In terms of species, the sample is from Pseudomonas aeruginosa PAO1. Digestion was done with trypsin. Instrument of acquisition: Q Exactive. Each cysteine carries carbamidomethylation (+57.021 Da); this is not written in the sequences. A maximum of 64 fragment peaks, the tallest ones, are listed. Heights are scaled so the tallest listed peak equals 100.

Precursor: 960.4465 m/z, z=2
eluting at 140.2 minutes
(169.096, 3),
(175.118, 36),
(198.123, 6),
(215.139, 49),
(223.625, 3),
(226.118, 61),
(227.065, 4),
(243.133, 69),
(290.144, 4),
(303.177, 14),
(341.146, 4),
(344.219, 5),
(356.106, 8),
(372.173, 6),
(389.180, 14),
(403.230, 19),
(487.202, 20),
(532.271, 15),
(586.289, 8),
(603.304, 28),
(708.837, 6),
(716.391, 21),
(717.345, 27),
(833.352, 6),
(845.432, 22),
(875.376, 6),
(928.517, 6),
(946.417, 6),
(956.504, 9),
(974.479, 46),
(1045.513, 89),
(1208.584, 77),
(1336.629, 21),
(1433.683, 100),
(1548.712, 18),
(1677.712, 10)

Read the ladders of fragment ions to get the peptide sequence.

Taking the precursor at m/z 960.4465 with its charge of 2+, we get a neutral mass of 1918.878 Da.

y series, C-terminal end first, starting from the mass of water plus a proton (19.018):
y1 175.118: +156.100 = R
y2 290.144: +115.026 = D
y3 403.230: +113.086 = L/I
y4 532.271: +129.041 = E
y5 603.304: +71.033 = A
y6 716.391: +113.087 = L/I
y7 845.432: +129.041 = E
y8 974.479: +129.047 = E
y9 1045.513: +71.034 = A
y10 1208.584: +163.071 = Y
y11 1336.629: +128.045 = Q
y12 1433.683: +97.054 = P
y13 1548.712: +115.029 = D
Taking the last y ion from MH+ leaves 371.17 = unidentified residues

For the b series, read from the N-terminus and start from a proton (1.007):
b2 243.133: +242.126 = a gap that may be E + L/I, or K + N (this step gives no order)
b3 372.173: +129.040 = E
b4 487.202: +115.029 = D
b(n) 875.376: +388.174 = unidentified residues
b(n) 946.417: +71.041 = A

Sequence with mass gaps: <242.126>EDPQYAEELAELDR. L is written for L/I.

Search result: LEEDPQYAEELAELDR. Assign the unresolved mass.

The gap of 242.126 is LE, calculated 242.127.
Calculated mass 1918.880 Da; observed 1918.878 Da.

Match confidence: very high, 99%
Explained peaks:
1433.683,y12
1045.513,y9
1208.584,y10
243.133,b2
226.118,int PQ
215.139,a2
974.479,y8
175.118,y1
603.304,y5
717.345,y12++
845.432,y7
716.391,y6
1336.629,y11
487.202,b4
403.230,y3
1548.712,y13
532.271,y4
389.180,int PQY
946.417,b8
372.173,b3
875.376,b7
708.837,y12-NH3++
198.123,int PQ-CO
290.144,y2
341.146,int DPQ